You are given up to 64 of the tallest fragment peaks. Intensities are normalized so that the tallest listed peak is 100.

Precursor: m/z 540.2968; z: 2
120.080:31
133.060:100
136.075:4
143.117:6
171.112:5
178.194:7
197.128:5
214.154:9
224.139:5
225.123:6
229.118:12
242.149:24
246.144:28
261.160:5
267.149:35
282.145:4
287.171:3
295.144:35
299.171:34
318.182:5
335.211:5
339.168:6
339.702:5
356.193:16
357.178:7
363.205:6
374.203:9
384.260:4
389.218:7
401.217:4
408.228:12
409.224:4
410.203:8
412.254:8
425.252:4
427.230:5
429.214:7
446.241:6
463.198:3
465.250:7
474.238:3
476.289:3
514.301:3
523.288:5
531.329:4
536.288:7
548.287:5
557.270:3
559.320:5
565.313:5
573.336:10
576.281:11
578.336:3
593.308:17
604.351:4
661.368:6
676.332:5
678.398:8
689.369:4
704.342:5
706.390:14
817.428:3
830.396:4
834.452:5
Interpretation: FFLQGIQLN
Certainty: 99%
Modified residues: none
Precursor error: -1.9 ppm
Matched intensity: 73%
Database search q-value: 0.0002
Source protein: Lysosome-associated membrane glycoprotein 1 (LAMP1, P11279)
Species: Homo sapiens
Specificity: one end was not made by the enzyme
Order not shown by the fragments: none
Assignments:
120.080:31 (imm(F))
133.060:100 (y1)
136.075:4 (n/a)
143.117:6 (int(GI-28))
171.112:5 (int(GI))
178.194:7 (n/a)
197.128:5 (n/a)
214.154:9 (int(LQ-28))
224.139:5 (n/a)
225.123:6 (n/a)
229.118:12 (y2-17)
242.149:24 (int(LQ))
246.144:28 (y2)
261.160:5 (int(FL))
267.149:35 (a2)
282.145:4 (n/a)
287.171:3 (n/a)
295.144:35 (b2)
299.171:34 (int(LQG))
318.182:5 (n/a)
335.211:5 (n/a)
339.168:6 (n/a)
339.702:5 (n/a)
356.193:16 (y3-18)
357.178:7 (y3-17)
363.205:6 (n/a)
374.203:9 (y3)
384.260:4 (n/a)
389.218:7 (int(FLQ))
401.217:4 (n/a)
408.228:12 (b3)
409.224:4 (n/a)
410.203:8 (n/a)
412.254:8 (int(LQGI))
425.252:4 (n/a)
427.230:5 (int(QGIQ))
429.214:7 (n/a)
446.241:6 (int(FLQG))
463.198:3 (n/a)
465.250:7 (n/a)
474.238:3 (n/a)
476.289:3 (n/a)
514.301:3 (n/a)
523.288:5 (n/a)
531.329:4 (n/a)
536.288:7 (b4)
548.287:5 (n/a)
557.270:3 (n/a)
559.320:5 (n/a)
565.313:5 (a5)
573.336:10 (n/a)
576.281:11 (b5-17)
578.336:3 (n/a)
593.308:17 (b5)
604.351:4 (n/a)
661.368:6 (n/a)
676.332:5 (n/a)
678.398:8 (a6)
689.369:4 (b6-17)
704.342:5 (n/a)
706.390:14 (b6)
817.428:3 (b7-17)
830.396:4 (n/a)
834.452:5 (b7)

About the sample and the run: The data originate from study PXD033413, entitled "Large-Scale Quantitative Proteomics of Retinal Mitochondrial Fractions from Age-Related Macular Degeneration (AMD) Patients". The sample was taken from Homo sapiens. Recorded for this sample: material: retinal pigment epithelium, organelle-enriched fraction; clinical group: early AMD (Minnesota Grading System stage 2). Proteolytic enzyme: trypsin. Acquired on Orbitrap Fusion Lumos.